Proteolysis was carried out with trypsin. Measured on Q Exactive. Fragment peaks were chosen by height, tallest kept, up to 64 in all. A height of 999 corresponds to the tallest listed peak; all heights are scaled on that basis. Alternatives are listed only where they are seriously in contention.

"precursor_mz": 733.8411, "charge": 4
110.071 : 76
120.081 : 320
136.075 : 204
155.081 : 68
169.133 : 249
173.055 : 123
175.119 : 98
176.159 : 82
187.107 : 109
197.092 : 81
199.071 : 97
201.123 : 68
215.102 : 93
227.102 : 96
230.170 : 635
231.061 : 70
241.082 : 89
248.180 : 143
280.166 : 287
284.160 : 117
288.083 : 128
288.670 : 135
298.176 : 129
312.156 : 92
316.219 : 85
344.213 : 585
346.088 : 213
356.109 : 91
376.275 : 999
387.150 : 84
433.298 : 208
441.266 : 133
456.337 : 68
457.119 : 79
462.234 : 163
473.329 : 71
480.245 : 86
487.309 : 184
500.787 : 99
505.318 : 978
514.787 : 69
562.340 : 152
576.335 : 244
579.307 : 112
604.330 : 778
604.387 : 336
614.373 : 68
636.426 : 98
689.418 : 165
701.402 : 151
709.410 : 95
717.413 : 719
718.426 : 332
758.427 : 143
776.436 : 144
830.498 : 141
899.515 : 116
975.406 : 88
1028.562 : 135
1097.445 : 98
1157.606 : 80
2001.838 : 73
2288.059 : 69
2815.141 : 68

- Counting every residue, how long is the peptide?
  It contains 21 residues.

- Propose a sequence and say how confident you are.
  [+229.1629]-NPYLLS[+79.9663]EEEDDDVDGDVNVEK[+229.1629]
Assignment confidence: 99%

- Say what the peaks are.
  376.275	y1
505.318	y2
604.387	y3
718.426	y4
344.213	b1
441.266	b2
604.330	b3
717.413	b4
830.498	b5
487.309	y2-18
701.402	y4-17
899.515	b6-98
1028.562	b7-98
1157.606	b8-98
316.219	a1
576.335	a3
689.418	a4
173.055	internal DG
187.107	internal DV-28
215.102	internal DV
231.061	internal DD
288.083	internal DGD
346.088	internal DDD
387.150	internal DVDG
136.075	immonium Y
230.170	tag ion

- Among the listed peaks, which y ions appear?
  y1, y2, y3 and y4.

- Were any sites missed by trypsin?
  None present.

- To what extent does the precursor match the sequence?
  The error is +1.3 ppm relative to the theoretical m/z of 733.8402.

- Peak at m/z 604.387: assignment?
  The m/z 604.387 peak is y3, meaning the last 3 residues (VEK), charge 1+.